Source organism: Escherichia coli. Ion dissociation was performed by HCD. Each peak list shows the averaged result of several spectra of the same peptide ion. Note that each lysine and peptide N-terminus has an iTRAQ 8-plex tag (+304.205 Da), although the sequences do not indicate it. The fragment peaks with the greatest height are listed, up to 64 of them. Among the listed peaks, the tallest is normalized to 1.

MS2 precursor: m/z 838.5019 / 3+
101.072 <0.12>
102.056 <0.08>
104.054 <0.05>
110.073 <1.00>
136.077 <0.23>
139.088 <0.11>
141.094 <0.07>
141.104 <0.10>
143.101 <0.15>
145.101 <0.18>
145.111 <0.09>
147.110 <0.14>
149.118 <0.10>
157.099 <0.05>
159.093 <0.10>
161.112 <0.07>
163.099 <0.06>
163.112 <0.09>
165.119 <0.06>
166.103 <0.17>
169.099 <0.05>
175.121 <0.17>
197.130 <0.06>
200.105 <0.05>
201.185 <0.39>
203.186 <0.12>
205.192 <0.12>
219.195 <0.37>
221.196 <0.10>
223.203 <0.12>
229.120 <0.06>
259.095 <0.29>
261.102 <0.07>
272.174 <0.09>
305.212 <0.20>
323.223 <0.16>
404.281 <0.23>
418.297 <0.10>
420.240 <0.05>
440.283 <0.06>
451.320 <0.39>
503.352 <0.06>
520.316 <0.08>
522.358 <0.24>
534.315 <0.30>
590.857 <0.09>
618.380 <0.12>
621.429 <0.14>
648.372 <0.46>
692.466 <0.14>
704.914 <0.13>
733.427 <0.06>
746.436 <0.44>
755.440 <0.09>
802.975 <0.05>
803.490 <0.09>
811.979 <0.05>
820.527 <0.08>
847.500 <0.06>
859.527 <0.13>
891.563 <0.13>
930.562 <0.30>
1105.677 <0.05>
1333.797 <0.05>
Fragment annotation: {"451.320": "y1 +K", "522.358": "y2 +A", "621.429": "y3 +V", "692.466": "y4 +A", "820.527": "y5 +Q", "891.563": "y6 +A", "1333.797": "y10", "404.281": "b1 +V", "503.352": "b2 +V", "618.380": "b3 +D", "746.436": "b4 +Q", "859.527": "b5 +L", "930.562": "b6 +A", "534.315": "b7^2 +H", "590.857": "b8^2 +I", "648.372": "b9^2 +D", "704.914": "b10^2 +L", "755.440": "b11^2 +T", "811.979": "b12^2 +L", "847.500": "b13^2 +A", "802.975": "b12-H2O^2", "200.105": "internal-AQ", "229.120": "internal-ID", "101.072": "imm(Q)", "110.073": "imm(H)", "305.212": "tag ion", "803.490": "b12-H2O^2 M+1"}
Rank 1: VVDQLAHIDLTLAQAVAK (firm)
PTMs: only the fixed ones; Molecular formula: C99[13C]14H193N29[15N]2O32; Matched intensity: 54%; Bonds covered: 17 of 17; Protein match: Catalase HPII (katE, P21179); Location: 543-560; Order not shown by the fragments: none